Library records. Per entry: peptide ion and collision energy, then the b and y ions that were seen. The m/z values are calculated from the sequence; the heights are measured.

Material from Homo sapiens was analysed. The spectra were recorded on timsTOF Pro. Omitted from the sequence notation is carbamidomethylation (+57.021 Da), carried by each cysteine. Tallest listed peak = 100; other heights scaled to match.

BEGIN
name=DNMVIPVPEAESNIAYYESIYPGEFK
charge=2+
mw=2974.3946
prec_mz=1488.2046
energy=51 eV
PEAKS
361.118 | 69 (b3)
460.186 | 100 (b4)
573.270 | 77 (b5)
740.361 | 93 (y6)
769.391 | 81 (b7)
END

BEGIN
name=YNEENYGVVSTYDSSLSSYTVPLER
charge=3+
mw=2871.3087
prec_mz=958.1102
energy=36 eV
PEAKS
278.114 | 33 (b2)
304.162 | 33 (y2)
407.156 | 28 (b3)
439.243 | 42 (y7(2+))
514.298 | 100 (y4)
526.275 | 38 (y9(2+))
536.199 | 11 (b4)
582.817 | 42 (y10(2+))
613.367 | 74 (y5)
650.242 | 20 (b5)
669.849 | 65 (y12(2+))
714.414 | 34 (y6)
813.305 | 31 (b6)
870.326 | 8 (b7)
877.478 | 40 (y7)
902.934 | 30 (y16(2+))
952.468 | 22 (y17(2+))
964.510 | 43 (y8)
969.395 | 28 (b8)
1030.513 | 11 (y19(2+))
1051.542 | 28 (y9)
1068.463 | 19 (b9)
1155.495 | 18 (b10)
1164.626 | 16 (y10)
1169.066 | 38 (y21(2+))
1251.658 | 20 (y11)
1256.543 | 4 (b11)
1419.606 | 20 (b12)
END

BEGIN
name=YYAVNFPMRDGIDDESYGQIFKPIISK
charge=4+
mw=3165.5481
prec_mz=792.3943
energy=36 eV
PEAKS
234.145 | 27 (y2)
327.134 | 12 (b2)
347.229 | 79 (y3)
398.171 | 38 (b3)
473.310 | 41 (y8(2+))
497.239 | 19 (b4)
537.340 | 30 (y9(2+))
557.366 | 100 (y5)
565.850 | 36 (y10(2+))
611.282 | 18 (b5)
647.382 | 30 (y11(2+))
657.800 | 23 (b11(2+))
685.461 | 59 (y6)
690.898 | 53 (y12(2+))
714.342 | 17 (b12(2+))
755.419 | 40 (y13(2+))
758.351 | 45 (b6)
812.933 | 33 (y14(2+))
832.529 | 30 (y7)
945.613 | 43 (y8)
955.499 | 7 (y17(2+))
1073.672 | 6 (y9)
1130.693 | 14 (y10)
1205.110 | 41 (y21(2+))
1278.644 | 16 (y22(2+))
1293.757 | 15 (y11)
1314.594 | 11 (b11)
1380.789 | 12 (y12)
END

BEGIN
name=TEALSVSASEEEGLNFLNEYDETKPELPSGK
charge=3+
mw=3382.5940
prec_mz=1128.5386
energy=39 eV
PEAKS
302.135 | 78 (b3)
388.219 | 31 (y4)
415.219 | 81 (b4)
601.319 | 43 (b6)
688.351 | 100 (b7)
846.420 | 64 (b9)
975.463 | 62 (b10)
1205.076 | 80 (y21(2+))
1269.598 | 76 (y22(2+))
1313.114 | 64 (y23(2+))
1441.682 | 62 (y26(2+))
1485.199 | 55 (y27(2+))
END

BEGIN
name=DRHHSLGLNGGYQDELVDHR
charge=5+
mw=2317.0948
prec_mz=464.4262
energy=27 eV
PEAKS
272.135 | 35 (b2)
312.178 | 94 (y2)
317.146 | 46 (b5(2+))
384.704 | 73 (y6(2+))
402.199 | 60 (b7(2+))
409.194 | 39 (b3)
427.205 | 70 (y3)
442.217 | 66 (y7(2+))
458.741 | 24 (b8(2+))
526.273 | 100 (y4)
544.273 | 30 (b10(2+))
546.253 | 35 (b4)
572.784 | 51 (b11(2+))
633.285 | 36 (b5)
639.357 | 21 (y5)
644.799 | 27 (y11(2+))
746.369 | 21 (b6)
768.400 | 14 (y6)
803.391 | 18 (b7)
883.427 | 58 (y7)
916.475 | 23 (b8)
END

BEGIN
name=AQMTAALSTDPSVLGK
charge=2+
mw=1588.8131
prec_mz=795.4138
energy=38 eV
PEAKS
317.218 | 33 (y3)
331.143 | 31 (b3)
416.287 | 51 (y4)
432.191 | 31 (b4)
503.228 | 41 (b5)
503.319 | 44 (y5)
574.265 | 100 (b6)
600.372 | 40 (y6)
687.349 | 44 (b7)
715.398 | 31 (y7)
816.446 | 44 (y8)
903.478 | 40 (y9)
990.456 | 42 (b10)
1016.562 | 43 (y10)
1087.599 | 39 (y11)
1390.725 | 33 (y14)
END

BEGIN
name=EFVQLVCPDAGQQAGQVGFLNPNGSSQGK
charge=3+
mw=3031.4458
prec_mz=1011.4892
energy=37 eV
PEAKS
277.118 | 28 (b2)
332.193 | 26 (y3)
376.187 | 42 (b3)
419.225 | 11 (y4)
444.712 | 20 (y9(2+))
501.254 | 23 (y10(2+))
504.245 | 19 (b4)
506.257 | 32 (y5)
563.278 | 39 (y6)
574.788 | 21 (y11(2+))
603.299 | 9 (y12(2+))
617.329 | 63 (b5)
652.833 | 15 (y13(2+))
677.321 | 4 (y7)
716.398 | 100 (b6)
745.373 | 19 (y15(2+))
774.374 | 86 (y8)
844.921 | 25 (y17(2+))
876.428 | 44 (b7)
888.417 | 35 (y9)
973.481 | 17 (b8)
1001.501 | 27 (y10)
1079.020 | 41 (y22(2+))
1148.569 | 3 (y11)
1159.035 | 36 (y23(2+))
1159.545 | 24 (b10)
1205.591 | 25 (y12)
1208.569 | 18 (y24(2+))
1216.567 | 12 (b11)
1265.111 | 23 (y25(2+))
1304.659 | 21 (y13)
1329.141 | 21 (y26(2+))
1344.625 | 14 (b12)
1432.718 | 11 (y14)
1472.684 | 14 (b13)
1489.739 | 3 (y15)
1600.742 | 13 (b15)
END

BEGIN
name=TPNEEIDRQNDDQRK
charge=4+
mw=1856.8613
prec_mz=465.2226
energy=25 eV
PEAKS
199.108 | 100 (b2)
388.188 | 23 (y6(2+))
431.272 | 65 (y3)
442.193 | 50 (b4)
546.299 | 42 (y4)
571.236 | 49 (b5)
587.782 | 74 (y9(2+))
644.324 | 92 (y10(2+))
661.326 | 50 (y5)
708.845 | 75 (y11(2+))
714.305 | 62 (b12(2+))
773.366 | 64 (y12(2+))
775.369 | 49 (y6)
830.388 | 58 (y13(2+))
903.428 | 58 (y7)
END

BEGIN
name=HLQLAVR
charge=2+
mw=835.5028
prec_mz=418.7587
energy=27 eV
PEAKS
251.150 | 2 (b2)
345.224 | 12 (y3)
379.209 | 20 (b3)
458.309 | 24 (y4)
492.293 | 17 (b4)
563.330 | 21 (b5)
586.367 | 51 (y5)
662.398 | 14 (b6)
699.451 | 100 (y6)
END

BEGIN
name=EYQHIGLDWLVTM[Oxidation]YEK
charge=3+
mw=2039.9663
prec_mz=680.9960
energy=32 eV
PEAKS
393.689 | 27 (y6(2+))
439.219 | 30 (y3)
478.727 | 48 (b8(2+))
558.231 | 52 (b4)
586.254 | 25 (y4)
671.315 | 21 (b5)
687.302 | 23 (y5)
786.370 | 100 (y6)
810.908 | 48 (y13(2+))
899.454 | 24 (y7)
956.447 | 22 (b8)
956.469 | 45 (y15(2+))
1085.534 | 14 (y8)
1142.526 | 24 (b9)
END

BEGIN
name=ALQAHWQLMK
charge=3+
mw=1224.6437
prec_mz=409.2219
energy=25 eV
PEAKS
391.237 | 80 (y3)
421.721 | 100 (y6(2+))
457.239 | 85 (y7(2+))
519.296 | 93 (y4)
521.283 | 38 (b5)
577.811 | 58 (y9(2+))
705.375 | 76 (y5)
707.362 | 50 (b6)
842.434 | 44 (y6)
913.471 | 92 (y7)
1041.530 | 8 (y8)
END

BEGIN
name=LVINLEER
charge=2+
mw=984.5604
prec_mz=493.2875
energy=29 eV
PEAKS
213.160 | 11 (b2)
304.162 | 19 (y2)
433.204 | 18 (y3)
440.287 | 19 (b4)
546.288 | 33 (y4)
660.331 | 46 (y5)
773.415 | 100 (y6)
872.484 | 17 (y7)
END